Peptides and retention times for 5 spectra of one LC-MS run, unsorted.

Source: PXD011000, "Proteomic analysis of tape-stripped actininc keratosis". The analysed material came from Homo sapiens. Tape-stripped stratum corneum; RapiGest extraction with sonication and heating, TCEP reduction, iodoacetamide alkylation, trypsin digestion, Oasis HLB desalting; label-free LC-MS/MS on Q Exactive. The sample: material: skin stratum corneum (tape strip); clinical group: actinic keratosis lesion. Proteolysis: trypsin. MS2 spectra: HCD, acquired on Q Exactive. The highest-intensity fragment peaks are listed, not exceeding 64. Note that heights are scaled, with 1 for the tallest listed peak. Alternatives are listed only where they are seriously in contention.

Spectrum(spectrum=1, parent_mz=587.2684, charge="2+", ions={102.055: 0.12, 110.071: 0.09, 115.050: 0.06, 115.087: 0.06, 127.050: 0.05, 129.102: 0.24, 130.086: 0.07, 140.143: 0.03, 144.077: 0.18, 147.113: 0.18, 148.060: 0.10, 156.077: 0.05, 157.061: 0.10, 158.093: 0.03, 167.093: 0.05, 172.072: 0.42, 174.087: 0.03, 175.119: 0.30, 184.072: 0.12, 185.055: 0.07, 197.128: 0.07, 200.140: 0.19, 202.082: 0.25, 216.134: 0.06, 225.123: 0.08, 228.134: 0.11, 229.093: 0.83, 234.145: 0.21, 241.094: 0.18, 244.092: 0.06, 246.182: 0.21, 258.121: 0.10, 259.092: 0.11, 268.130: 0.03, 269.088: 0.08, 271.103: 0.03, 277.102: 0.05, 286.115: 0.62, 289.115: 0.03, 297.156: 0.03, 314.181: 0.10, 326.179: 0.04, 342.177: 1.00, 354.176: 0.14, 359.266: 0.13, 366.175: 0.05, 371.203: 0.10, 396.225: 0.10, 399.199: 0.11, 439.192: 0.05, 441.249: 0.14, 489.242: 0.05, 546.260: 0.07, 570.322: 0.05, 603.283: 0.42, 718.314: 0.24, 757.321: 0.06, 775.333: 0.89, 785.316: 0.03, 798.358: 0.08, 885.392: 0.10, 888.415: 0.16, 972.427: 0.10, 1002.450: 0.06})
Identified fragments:
* 115.050 = b1
* 144.077 = a2
* 158.093 = y1-NH3
* 172.072 = b2
* 175.119 = y1
* 258.121 = a3
* 269.088 = b3-NH3
* 286.115 = b3
* 342.177 = internal GNIG
* 371.203 = a4
* 399.199 = b4
* 439.192 = b5-NH3
* 489.242 = y5
* 546.260 = y6
* 603.283 = y7
* 718.314 = y8
* 757.321 = y9-H2O
* 775.333 = y9
* 888.415 = y10
* 1002.450 = y11
Sequence: (+57.02)-GGNIGDGGGAADR, probable
Recorded at 36.3 min

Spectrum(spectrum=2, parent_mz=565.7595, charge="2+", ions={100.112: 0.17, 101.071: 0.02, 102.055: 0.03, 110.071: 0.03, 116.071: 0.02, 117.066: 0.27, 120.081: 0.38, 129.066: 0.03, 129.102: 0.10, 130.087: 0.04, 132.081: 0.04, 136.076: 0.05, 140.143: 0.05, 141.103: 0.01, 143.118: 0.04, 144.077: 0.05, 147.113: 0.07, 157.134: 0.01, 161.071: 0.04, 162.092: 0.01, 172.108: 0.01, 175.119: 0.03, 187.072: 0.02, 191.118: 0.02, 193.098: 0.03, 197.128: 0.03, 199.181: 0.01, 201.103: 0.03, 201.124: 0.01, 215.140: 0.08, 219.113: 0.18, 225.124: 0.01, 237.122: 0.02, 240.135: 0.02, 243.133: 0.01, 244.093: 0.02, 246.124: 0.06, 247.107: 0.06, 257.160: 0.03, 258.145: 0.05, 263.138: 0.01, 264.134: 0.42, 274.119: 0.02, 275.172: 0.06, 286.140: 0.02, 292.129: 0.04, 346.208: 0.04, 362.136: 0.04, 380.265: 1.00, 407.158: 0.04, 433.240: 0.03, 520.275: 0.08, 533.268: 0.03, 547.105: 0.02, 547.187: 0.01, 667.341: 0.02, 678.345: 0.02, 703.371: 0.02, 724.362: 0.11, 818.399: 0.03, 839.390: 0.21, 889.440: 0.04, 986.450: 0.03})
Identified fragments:
* 101.071 = Q immonium
* 117.066 = a1
* 120.081 = F immonium
* 129.102 = y1-H2O
* 130.087 = y1-NH3
* 147.113 = y1
* 257.160 = y2-H2O
* 258.145 = y2-NH3
* 264.134 = a2
* 274.119 = b2-H2O
* 275.172 = y2
* 292.129 = b2
* 346.208 = y3
* 407.158 = b3
* 433.240 = y4
* 520.275 = y5
* 667.341 = y6
* 724.362 = y7
* 839.390 = y8
* 986.450 = y9
Sequence: (+57.02)-SFDGFSSAQK, probable
Recorded at 68.8 min

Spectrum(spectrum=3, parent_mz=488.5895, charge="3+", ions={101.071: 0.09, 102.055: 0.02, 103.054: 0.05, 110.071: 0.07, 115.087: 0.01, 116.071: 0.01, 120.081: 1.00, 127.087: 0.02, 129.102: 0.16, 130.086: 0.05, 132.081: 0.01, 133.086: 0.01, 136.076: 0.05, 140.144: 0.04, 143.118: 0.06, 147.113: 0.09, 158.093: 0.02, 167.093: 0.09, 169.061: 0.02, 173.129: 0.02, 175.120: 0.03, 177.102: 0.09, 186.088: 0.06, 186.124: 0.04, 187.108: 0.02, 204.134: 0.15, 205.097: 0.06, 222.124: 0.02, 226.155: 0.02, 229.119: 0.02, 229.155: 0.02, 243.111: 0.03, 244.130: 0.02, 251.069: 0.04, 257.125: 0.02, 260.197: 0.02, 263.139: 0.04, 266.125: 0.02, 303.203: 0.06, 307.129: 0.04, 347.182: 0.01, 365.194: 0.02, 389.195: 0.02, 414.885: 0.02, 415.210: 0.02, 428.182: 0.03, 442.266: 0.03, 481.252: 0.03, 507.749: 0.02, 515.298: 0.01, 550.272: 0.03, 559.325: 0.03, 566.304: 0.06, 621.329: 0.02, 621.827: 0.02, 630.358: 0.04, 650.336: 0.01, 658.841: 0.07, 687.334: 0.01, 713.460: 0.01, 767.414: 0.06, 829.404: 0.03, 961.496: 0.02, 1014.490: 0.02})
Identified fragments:
* 101.071 = Q immonium
* 110.071 = H immonium
* 120.081 = F immonium
* 129.102 = y1-H2O
* 130.086 = y1-NH3
* 147.113 = y1
* 158.093 = internal GQ-CO
* 177.102 = a2
* 186.088 = internal GQ
* 186.124 = y2-H2O
* 187.108 = y2-NH3
* 204.134 = y2
* 205.097 = b2
* 243.111 = internal GQG
* 257.125 = internal AGQ
* 303.203 = y3
* 365.194 = internal GIH(+57.02)
* 481.252 = y9 2+
* 559.325 = y6
* 566.304 = y11 2+
* 621.827 = y12-NH3 2+
* 630.358 = y7
* 650.336 = y13-NH3 2+
* 658.841 = y13 2+
* 767.414 = y8
* 961.496 = y9
Sequence: FGQGIH(+57.02)HAAGQVGK, probable
Recorded at 57.5 min

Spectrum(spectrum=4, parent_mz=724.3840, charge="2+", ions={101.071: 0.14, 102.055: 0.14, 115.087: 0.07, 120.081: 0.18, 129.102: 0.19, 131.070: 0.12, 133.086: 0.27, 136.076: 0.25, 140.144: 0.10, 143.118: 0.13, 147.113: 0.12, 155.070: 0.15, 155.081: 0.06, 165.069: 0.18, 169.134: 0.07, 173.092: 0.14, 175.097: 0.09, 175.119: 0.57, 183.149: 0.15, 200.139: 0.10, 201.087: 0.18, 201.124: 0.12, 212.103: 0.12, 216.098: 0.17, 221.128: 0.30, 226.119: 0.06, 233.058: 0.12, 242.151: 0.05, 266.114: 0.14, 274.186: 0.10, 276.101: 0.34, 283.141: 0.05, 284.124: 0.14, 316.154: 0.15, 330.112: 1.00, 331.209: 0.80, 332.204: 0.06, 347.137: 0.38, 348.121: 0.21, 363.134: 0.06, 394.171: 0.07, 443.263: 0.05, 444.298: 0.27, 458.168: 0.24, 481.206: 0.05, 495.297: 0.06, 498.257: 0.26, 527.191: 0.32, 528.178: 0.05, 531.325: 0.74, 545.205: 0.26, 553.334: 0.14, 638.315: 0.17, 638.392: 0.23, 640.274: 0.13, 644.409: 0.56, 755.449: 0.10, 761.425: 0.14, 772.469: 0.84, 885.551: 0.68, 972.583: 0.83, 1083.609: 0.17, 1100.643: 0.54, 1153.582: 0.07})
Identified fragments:
* 101.071 = Q immonium
* 102.055 = a1
* 173.092 = a2
* 175.119 = y1
* 201.087 = b2
* 201.124 = internal SL
* 216.098 = internal QS
* 242.151 = internal LQ
* 274.186 = y2
* 276.101 = internal M(+15.99)Q
* 284.124 = b3-CH4SO
* 330.112 = b3-H2O
* 331.209 = y3
* 347.137 = internal AM(+15.99)Q
* 348.121 = b3
* 363.134 = internal M(+15.99)QS
* 458.168 = b4-H2O
* 531.325 = y5
* 545.205 = b5-H2O
* 644.409 = y6
* 772.469 = y7
* 885.551 = y8
* 972.583 = y9
* 1083.609 = y10-NH3
* 1100.643 = y10
Sequence: EAM(+15.99)QSLQLSIGVR, secure
Recorded at 101.3 min

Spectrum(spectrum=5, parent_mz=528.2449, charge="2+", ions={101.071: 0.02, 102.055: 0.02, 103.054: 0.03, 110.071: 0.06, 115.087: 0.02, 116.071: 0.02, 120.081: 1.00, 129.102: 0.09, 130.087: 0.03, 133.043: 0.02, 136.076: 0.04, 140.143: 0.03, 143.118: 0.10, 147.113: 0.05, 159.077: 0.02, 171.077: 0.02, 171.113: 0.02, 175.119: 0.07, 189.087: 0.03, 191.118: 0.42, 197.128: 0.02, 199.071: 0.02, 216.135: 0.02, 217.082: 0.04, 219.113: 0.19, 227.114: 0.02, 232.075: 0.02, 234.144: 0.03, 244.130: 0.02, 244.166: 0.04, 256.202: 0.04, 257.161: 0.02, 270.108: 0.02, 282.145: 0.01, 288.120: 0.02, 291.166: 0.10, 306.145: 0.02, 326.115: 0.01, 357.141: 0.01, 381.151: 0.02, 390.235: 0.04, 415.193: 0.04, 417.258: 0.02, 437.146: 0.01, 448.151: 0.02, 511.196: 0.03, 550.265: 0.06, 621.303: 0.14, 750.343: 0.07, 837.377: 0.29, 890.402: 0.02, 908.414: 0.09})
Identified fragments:
* 102.055 = E immonium
* 120.081 = F immonium
* 129.102 = y1-H2O
* 130.087 = y1-NH3
* 133.043 = C(cam) immonium
* 147.113 = y1
* 159.077 = internal AS
* 189.087 = internal SE-CO
* 191.118 = a2
* 199.071 = internal SE-H2O
* 216.135 = y2-H2O
* 217.082 = internal SE
* 219.113 = b2
* 232.075 = internal AC(+57.02)
* 234.144 = y2
* 244.130 = internal VGS
* 270.108 = internal ASE-H2O
* 288.120 = internal ASE
* 291.166 = y3
* 306.145 = b3
* 390.235 = y4
* 448.151 = internal SEAC(+57.02)
* 550.265 = y5
* 621.303 = y6
* 750.343 = y7
* 837.377 = y8
* 890.402 = y9-H2O
* 908.414 = y9
Sequence: FASEAC(+57.02)VGSK, secure
Recorded at 50.9 min